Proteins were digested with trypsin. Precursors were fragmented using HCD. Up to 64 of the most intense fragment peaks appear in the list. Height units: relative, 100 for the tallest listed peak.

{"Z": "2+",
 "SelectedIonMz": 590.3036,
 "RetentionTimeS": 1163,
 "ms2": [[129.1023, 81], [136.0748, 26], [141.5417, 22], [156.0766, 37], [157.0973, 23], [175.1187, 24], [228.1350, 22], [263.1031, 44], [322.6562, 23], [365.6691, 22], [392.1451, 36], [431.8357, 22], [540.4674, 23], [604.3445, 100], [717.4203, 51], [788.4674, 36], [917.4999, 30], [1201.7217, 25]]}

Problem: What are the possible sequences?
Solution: FDEAIAETKR (almost certain, 99%)

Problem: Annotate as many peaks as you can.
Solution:
y1	175.1187
y5	604.3445
y6	717.4203
y7	788.4674
y8	917.4999
b2	263.1031
b3	392.1451

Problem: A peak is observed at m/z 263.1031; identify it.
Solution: The peak at m/z 263.1031 belongs to b2, i.e. the first 2 residues (FD), charge 1+.

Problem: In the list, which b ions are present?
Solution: b2 and b3.

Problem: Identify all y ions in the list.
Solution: y1, y5, y6, y7 and y8.

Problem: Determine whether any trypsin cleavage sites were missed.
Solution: 1: after K9.